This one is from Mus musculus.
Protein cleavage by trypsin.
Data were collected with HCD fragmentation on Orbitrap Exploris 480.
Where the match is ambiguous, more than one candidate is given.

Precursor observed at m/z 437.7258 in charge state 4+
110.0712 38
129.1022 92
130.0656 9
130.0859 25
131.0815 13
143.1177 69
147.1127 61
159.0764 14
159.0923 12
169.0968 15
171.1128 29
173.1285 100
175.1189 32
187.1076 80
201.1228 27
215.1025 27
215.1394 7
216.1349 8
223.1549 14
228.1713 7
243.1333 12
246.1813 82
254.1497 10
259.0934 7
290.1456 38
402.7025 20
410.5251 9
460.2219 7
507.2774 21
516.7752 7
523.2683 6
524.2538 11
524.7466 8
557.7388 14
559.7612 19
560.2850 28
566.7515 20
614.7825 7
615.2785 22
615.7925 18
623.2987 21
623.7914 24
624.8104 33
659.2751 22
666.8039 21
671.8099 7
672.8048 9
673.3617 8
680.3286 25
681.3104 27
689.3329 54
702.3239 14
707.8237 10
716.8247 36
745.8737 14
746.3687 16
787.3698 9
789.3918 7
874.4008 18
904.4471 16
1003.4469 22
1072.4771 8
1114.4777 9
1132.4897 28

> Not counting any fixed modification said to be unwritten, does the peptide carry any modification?
Negative.

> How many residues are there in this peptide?
16 amino acid residues.

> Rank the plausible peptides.
VASLEESKGDRSQDVK, probability 99%

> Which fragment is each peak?
  129.10 y1-18
  130.09 y1-17
  143.12 a2
  147.11 y1
  171.11 b2
  228.17 y2-18
  246.18 y2
  516.78 y9^2
  560.29 y10^2
  624.81 y11^2
  680.33 y12-18^2
  689.33 y12^2
  745.87 y13^2
  746.37 y13^2+i
  789.39 y14^2
  904.45 y8

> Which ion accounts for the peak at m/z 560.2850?
m/z 560.2850: y10^2, the last 10 residues (SKGDRSQDVK), charge 2+.